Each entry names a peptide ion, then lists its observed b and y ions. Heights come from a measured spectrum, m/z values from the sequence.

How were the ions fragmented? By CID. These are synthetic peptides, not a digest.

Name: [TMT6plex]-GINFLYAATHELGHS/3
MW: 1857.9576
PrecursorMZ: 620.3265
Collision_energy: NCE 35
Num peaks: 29
243.109 3 y2
300.130 5 y3
340.162 5 y6^2
390.685 6 y7^2
400.276 2 b2
413.214 6 y4
426.204 6 y8^2
461.723 9 y9^2
514.319 20 b3
542.257 8 y5
543.254 19 y10^2
599.796 12 y11^2
659.361 5 b10^2
661.387 62 b4
673.330 1 y12^2
679.316 22 y6
723.883 40 b11^2
774.471 71 b5
780.363 78 y7
786.894 5 y14^2
808.935 100 b13^2
851.401 31 y8
877.465 2 b14^2
922.438 17 y9
937.534 15 b6
1008.572 8 b7
1079.609 5 b8
1085.501 14 y10
1180.656 5 b9

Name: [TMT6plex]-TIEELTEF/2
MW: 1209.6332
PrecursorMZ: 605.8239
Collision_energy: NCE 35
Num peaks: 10
295.129 30 y2
396.177 30 y3
444.302 5 b2
509.261 20 y4
573.345 35 b3
638.303 10 y5
702.387 45 b4
815.471 100 b5
916.519 95 b6
1045.562 65 b7

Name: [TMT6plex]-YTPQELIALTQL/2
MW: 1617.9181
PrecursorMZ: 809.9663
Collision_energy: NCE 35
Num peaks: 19
260.160 9 y2
361.208 38 y3
393.234 6 b1
474.292 24 y4
494.281 12 b2
545.329 38 y5
591.334 3 b3
658.413 50 y6
719.393 12 b4
771.497 12 y7
848.435 18 b5
900.540 3 y8
961.519 29 b6
1028.599 3 y9
1074.603 100 b7
1125.651 6 y10
1145.640 44 b8
1258.724 97 b9
1359.772 32 b10

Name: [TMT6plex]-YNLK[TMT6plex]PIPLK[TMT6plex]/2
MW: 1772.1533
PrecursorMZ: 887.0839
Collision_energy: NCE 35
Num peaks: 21
376.276 26 y1
393.234 4 b1
489.360 9 y2
507.276 12 b2
537.839 5 b5^2
577.407 7 y6^2
586.413 98 y3
594.381 18 b6^2
620.361 6 b3
633.949 6 y7^2
642.908 3 b7^2
690.971 14 y8^2
699.497 16 y4
796.549 87 y5
977.618 100 b4
1074.671 7 b5
1153.807 10 y6
1187.755 62 b6
1266.891 2 y7
1380.934 7 y8
1397.892 10 b8

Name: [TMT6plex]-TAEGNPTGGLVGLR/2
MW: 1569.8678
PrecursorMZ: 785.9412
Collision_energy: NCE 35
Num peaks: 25
288.203 1 y2
331.218 22 b1
345.224 7 y3
402.255 21 b2
444.293 7 y4
531.298 64 b3
557.377 3 y5
588.319 18 b4
614.398 8 y6
671.420 17 y7
702.362 94 b5
772.468 5 y8
799.415 3 b6
869.520 100 y9
900.462 12 b7
957.484 7 b8
983.563 18 y10
1014.505 21 b9
1040.585 90 y11
1127.589 23 b10
1169.627 28 y12
1226.658 23 b11
1240.664 41 y13
1283.679 9 b12
1396.763 21 b13

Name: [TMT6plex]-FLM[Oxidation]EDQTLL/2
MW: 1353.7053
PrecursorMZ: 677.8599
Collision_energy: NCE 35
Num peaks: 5
377.239 60 b1
490.323 60 b2
589.319 20 y5
1009.486 40 b6
1110.534 100 b7

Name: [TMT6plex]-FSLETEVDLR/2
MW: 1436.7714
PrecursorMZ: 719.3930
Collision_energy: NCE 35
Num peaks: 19
288.203 81 y2
377.239 10 b1
403.230 1 y3
464.271 8 b2
487.761 1 y8^2
502.298 17 y4
531.277 1 y9^2
577.355 8 b3
631.341 4 y5
706.397 31 b4
732.389 14 y6
807.445 7 b5
861.431 6 y7
936.488 30 b6
974.515 4 y8
1035.556 6 b7
1061.547 12 y9
1150.583 100 b8
1263.667 5 b9

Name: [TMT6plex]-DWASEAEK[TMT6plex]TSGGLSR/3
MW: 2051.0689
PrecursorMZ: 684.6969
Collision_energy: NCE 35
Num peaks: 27
245.143 3 y5^2
262.151 2 y2
345.197 31 b1
432.257 3 y4
489.278 5 y5
517.811 40 y8^2
531.276 10 b2
576.310 10 y6
582.333 9 y9^2
602.314 17 b3
617.851 71 y10^2
677.358 7 y7
688.367 5 b8^2
689.346 5 b4
725.889 21 y12^2
738.890 17 b9^2
761.407 28 y13^2
782.406 12 b10^2
810.917 12 b11^2
818.388 28 b5
839.428 41 b12^2
854.447 100 y14^2
889.425 10 b6
895.970 16 b13^2
939.486 53 b14^2
1018.468 17 b7
1034.616 3 y8

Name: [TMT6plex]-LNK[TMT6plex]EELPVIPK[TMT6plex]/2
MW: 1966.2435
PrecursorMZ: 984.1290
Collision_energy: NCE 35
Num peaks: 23
376.276 11 y1
457.297 1 b2
473.328 100 y2
536.824 8 b5^2
586.413 12 y3
593.366 11 b6^2
641.892 7 b7^2
691.426 26 b8^2
747.968 18 b9^2
755.984 2 y9^2
782.534 24 y5
813.006 7 y10^2
814.555 5 b3
895.618 7 y6
943.598 12 b4
1024.660 3 y7
1072.640 26 b5
1153.703 3 y8
1185.724 43 b6
1282.777 3 b7
1381.846 30 b8
1494.930 79 b9
1625.004 1 y10

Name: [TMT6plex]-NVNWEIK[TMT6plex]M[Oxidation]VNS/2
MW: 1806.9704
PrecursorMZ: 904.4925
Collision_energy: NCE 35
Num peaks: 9
443.282 1 b2
557.324 1 b3
671.898 4 b7^2
745.416 3 b8^2
794.950 4 b9^2
823.455 2 y5
851.971 4 b10^2
872.446 100 b5
985.530 2 b6

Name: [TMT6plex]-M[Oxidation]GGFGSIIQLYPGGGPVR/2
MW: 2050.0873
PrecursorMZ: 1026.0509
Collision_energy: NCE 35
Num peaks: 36
377.206 10 b1
428.262 7 y4
458.256 5 y9^2
485.283 5 y5
491.249 4 b3
522.285 2 y10^2
542.305 2 y6
578.827 6 y11^2
635.369 1 y12^2
638.317 7 b4
639.357 100 y7
678.885 6 y13^2
695.338 8 b5
780.930 14 y15^2
782.370 11 b6
802.421 49 y8
809.441 6 y16^2
837.952 17 y17^2
895.455 24 b7
915.505 20 y9
1008.539 69 b8
1043.563 31 y10
1136.597 13 b9
1156.647 24 y11
1249.681 31 b10
1269.731 10 y12
1356.763 16 y13
1412.745 49 b11
1413.785 28 y14
1509.797 4 b12
1560.853 9 y15
1617.875 5 y16
1674.896 18 y17
1680.862 4 b15
1777.914 1 b16
1876.983 3 b17

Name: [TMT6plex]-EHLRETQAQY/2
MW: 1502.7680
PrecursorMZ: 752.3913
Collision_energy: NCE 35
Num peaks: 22
310.140 3 y2
359.213 17 b1
381.177 1 y3
448.217 4 y7^2
496.272 13 b2
498.277 6 b6^2
509.235 2 y4
562.307 22 b7^2
573.289 2 y9^2
597.825 37 b8^2
609.356 9 b3
610.283 4 y5
661.854 100 b9^2
739.326 2 y6
765.457 4 b4
894.500 7 b5
895.427 12 y7
995.547 3 b6
1008.511 11 y8
1123.606 7 b7
1145.570 25 y9
1194.643 13 b8